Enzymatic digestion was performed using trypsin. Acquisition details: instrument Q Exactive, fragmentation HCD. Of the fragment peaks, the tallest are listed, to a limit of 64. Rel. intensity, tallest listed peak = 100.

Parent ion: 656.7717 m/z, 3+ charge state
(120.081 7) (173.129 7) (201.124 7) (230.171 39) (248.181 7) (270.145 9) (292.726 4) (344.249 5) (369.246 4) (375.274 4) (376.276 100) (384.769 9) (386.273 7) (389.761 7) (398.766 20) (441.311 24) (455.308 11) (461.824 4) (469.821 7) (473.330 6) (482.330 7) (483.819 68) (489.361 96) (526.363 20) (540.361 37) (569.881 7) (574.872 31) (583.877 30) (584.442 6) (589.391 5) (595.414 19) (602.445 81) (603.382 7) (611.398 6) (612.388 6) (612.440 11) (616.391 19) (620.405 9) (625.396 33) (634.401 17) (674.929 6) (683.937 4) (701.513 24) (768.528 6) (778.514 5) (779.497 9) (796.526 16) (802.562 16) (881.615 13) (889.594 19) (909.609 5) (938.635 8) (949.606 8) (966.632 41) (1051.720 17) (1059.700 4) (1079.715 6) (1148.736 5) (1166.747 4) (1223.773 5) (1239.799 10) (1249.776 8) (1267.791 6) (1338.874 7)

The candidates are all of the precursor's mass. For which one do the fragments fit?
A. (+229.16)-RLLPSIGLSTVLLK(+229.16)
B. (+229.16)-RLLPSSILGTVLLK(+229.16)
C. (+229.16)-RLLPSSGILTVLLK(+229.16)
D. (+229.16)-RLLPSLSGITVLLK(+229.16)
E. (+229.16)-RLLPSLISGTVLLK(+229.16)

Which one? A, (+229.16)-RLLPSIGLSTVLLK(+229.16).

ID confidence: 0.99
Peak labels:
int(SI-CO): 173.129
int(SI): 201.124
whole tag: 230.171
y1+: 376.276
b1+: 386.273
b5-H2O++: 389.761
b5++: 398.766
b6++: 455.308
b2-NH3+: 482.330
b7++: 483.819
y2+: 489.361
b8++: 540.361
b9-H2O++: 574.872
b9++: 583.877
a3+: 584.442
b3-NH3+: 595.414
y3+: 602.445
b3+: 612.440
b10-H2O++: 625.396
b10++: 634.401
b11-H2O++: 674.929
b11++: 683.937
y4+: 701.513
a5+: 768.528
b5-H2O+: 778.514
b5-NH3+: 779.497
b5+: 796.526
y5+: 802.562
a6+: 881.615
y6+: 889.594
b6+: 909.609
a7+: 938.635
b7-NH3+: 949.606
b7+: 966.632
a8+: 1051.720
y8+: 1059.700
b8+: 1079.715
b9-H2O+: 1148.736
b9+: 1166.747
a10+: 1239.799
b10-H2O+: 1249.776
b10+: 1267.791